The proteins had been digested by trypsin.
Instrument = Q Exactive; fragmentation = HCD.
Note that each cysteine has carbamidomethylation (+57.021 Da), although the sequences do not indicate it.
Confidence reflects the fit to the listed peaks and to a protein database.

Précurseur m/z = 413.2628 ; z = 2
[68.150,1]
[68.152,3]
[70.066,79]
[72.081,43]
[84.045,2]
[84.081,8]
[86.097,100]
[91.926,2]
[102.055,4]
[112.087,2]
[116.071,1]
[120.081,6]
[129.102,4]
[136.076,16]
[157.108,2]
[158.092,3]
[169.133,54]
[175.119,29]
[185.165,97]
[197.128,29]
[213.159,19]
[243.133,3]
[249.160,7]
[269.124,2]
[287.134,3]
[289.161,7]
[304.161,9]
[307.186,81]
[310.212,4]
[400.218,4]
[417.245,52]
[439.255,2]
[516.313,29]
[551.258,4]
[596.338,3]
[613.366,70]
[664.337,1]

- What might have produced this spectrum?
  VIPVIER [0.95]

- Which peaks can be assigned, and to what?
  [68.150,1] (?)
[68.152,3] (?)
[70.066,79] (immonium P)
[72.081,43] (immonium V)
[84.045,2] (immonium E-H2O)
[84.081,8] (?)
[86.097,100] (immonium L/I)
[91.926,2] (?)
[102.055,4] (immonium E)
[112.087,2] (immonium R-NH3)
[116.071,1] (?)
[120.081,6] (?)
[129.102,4] (?)
[136.076,16] (?)
[157.108,2] (y1-H2O)
[158.092,3] (y1-NH3)
[169.133,54] (int PV-CO)
[175.119,29] (y1)
[185.165,97] (a2)
[197.128,29] (int PV)
[213.159,19] (b2)
[243.133,3] (int IE)
[249.160,7] (?)
[269.124,2] (?)
[287.134,3] (y2-NH3)
[289.161,7] (?)
[304.161,9] (y2)
[307.186,81] (y5(2+))
[310.212,4] (b3)
[400.218,4] (y3-NH3)
[417.245,52] (y3)
[439.255,2] (int PVIE)
[516.313,29] (y4)
[551.258,4] (?)
[596.338,3] (y5-NH3)
[613.366,70] (y5)
[664.337,1] (?)

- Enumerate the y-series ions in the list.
  y1, y2, y3, y4 and y5.

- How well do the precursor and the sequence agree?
  -1.1 ppm, based on a calculated m/z of 413.2633.

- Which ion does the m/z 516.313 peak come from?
  Identity of m/z 516.313: y4 - the last 4 residues (VIER), charge 1+.